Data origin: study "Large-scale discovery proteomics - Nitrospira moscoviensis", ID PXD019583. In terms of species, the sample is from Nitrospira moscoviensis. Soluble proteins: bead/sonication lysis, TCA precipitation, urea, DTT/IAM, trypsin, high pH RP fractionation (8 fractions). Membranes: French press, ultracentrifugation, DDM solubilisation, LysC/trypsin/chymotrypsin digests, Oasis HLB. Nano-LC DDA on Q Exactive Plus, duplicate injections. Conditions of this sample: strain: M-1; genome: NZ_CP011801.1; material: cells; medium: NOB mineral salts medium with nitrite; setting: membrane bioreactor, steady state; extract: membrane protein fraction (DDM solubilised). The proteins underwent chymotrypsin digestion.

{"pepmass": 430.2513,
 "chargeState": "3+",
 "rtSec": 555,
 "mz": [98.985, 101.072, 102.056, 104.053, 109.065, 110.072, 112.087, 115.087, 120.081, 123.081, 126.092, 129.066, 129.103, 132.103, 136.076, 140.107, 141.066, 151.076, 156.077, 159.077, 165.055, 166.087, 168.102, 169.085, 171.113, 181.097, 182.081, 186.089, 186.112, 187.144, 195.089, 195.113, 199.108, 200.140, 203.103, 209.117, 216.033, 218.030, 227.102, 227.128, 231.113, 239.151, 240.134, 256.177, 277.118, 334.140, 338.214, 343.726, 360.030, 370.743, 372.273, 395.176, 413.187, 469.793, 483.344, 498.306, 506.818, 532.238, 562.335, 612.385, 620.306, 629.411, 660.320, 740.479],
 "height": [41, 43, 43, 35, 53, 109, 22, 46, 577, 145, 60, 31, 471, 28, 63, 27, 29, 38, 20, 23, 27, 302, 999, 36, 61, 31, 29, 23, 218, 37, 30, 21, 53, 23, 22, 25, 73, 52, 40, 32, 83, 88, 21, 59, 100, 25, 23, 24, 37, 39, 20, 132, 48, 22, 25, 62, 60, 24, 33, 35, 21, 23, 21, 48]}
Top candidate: VRVKEKPTGQF
ID confidence: almost certain
Not ruled out: n/a
Modifications: none
Molecular formula: C58H97N17O16
Monoisotopic mass: 1287.7299 Da
Error: +1.7 ppm
Backbone bonds with an ion: 7 of 10
Cleavage: one end was not made by the enzyme
Order not fixed by the main ion series: V1-R2, V3-K4, P7-T8
Peak assignments: 166.087 y1 | 256.177 b2 | 483.344 b4 | 612.385 b5 | 740.479 b6 | 370.743 b6 2+ | 469.793 b8 2+ | 498.306 b9 2+ | 562.335 b10 2+ | 277.118 y2-NH3 | 334.140 y3-NH3 | 532.238 y5-NH3 | 239.151 b2-NH3 | 101.072 Imm-Q | 102.056 Imm-E | 112.087 Imm-R-NH3 | 120.081 Imm-F